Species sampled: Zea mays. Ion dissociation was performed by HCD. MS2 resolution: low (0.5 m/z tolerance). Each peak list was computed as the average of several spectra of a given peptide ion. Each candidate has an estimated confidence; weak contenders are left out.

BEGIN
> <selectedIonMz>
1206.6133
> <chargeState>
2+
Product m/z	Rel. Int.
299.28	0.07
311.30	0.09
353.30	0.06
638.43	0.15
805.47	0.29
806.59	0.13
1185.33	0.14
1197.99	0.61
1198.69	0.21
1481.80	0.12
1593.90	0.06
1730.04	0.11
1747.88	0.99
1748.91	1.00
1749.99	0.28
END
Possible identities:
1. ELLATHPGLEFLQGTPEFQER: toss-up
Peaks accounted for: y(6) = 805.47, y(13) = 1593.90, y(15) = 1747.88, y(15)-H2O = 1730.04, precursor-H2O++ = 1197.99, y(6) 13C = 806.59, y(15) 13C = 1748.91